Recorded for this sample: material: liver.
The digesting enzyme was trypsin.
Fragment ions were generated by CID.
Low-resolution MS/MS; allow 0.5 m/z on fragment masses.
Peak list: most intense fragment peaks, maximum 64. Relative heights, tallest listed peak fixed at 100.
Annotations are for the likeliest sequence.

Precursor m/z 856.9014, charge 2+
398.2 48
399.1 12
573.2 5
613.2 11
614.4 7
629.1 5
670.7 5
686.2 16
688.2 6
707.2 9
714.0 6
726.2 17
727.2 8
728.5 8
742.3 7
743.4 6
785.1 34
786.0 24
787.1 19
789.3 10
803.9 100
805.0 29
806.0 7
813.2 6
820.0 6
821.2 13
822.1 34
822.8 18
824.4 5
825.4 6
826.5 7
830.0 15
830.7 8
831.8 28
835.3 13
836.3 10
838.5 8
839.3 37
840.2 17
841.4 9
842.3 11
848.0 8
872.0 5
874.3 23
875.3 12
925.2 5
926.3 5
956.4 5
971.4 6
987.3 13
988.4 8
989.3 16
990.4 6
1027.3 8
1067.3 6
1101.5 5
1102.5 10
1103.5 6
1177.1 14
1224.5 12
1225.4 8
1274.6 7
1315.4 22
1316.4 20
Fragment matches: y4 at 398.2, y4 13C at 399.1, b4 at 613.2, y6 at 629.1, y7 at 686.2, b5 at 726.2, b5 13C at 727.2, b6-H2O at 821.2, b6 at 839.3, b6 13C at 840.2, precursor-H2O²⁺ at 848.0, y9 at 874.3, y9 13C at 875.3, b7 at 926.3, y10 at 987.3, y10 13C at 988.4, b8 at 1027.3, b9-NH3 at 1067.3, b11 at 1315.4, b11 13C at 1316.4
Best hit: [Carbamidomethyl]-NYDYILSTGC[Carbamidomethyl]APPGK, 70%